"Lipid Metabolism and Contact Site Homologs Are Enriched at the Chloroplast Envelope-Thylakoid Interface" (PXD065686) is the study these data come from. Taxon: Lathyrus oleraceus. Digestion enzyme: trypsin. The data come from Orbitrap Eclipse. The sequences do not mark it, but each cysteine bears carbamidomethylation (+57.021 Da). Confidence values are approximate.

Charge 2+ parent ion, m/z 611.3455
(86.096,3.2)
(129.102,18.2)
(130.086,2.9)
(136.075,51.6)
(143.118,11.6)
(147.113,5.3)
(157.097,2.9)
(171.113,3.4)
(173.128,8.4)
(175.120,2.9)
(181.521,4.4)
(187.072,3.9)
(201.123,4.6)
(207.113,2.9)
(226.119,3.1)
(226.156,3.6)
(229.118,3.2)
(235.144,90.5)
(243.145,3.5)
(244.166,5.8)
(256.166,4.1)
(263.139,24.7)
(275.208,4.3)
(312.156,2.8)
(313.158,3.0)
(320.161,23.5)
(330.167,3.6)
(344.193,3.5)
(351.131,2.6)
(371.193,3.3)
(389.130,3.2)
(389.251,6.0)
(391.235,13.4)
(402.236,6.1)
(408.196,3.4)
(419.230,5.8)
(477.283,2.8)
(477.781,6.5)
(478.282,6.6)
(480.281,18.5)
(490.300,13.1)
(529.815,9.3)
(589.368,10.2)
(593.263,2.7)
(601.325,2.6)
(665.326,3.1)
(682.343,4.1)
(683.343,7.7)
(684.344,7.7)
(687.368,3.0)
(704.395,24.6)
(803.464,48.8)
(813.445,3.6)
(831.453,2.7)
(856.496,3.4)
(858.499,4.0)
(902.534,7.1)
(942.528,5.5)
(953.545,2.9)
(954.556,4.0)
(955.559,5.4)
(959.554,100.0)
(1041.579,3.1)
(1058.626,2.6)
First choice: YVGVVDVTNKK, probability 99%
Mods: none | Elemental formula: C55H92N14O17 | Calculated mass: 1220.6765 Da | Precursor mass error: -0.0 ppm | Intensity explained: 79% | Bond coverage: 10 of 10 | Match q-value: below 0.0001 | Protein: Bifunctional aspartokinase/homoserine dehydrogenase 1 (KIW84_071920, A0A9D4ZWH6) | Protein positions: 839-849 | Neutral mass: 1220.676 Da
Identified fragments: {"129.10": "y1-H2O", "130.09": "y1-NH3", "136.08": "imm. Y", "147.11": "y1", "157.10": "VG internal", "173.13": "VT-CO internal", "201.12": "VT internal", "235.14": "a2", "243.15": "NK internal", "256.17": "VGV internal", "263.14": "b2", "275.21": "y2", "320.16": "b3", "344.19": "TNK internal", "371.19": "GVVD internal", "389.25": "y3", "391.24": "a4", "402.24": "y7 2+", "419.23": "b4", "480.28": "y9 2+", "490.30": "y4", "529.82": "y10 2+", "589.37": "y5", "687.37": "y6-NH3", "704.40": "y6", "803.46": "y7", "902.53": "y8", "942.53": "y9-NH3", "959.55": "y9", "1058.63": "y10"}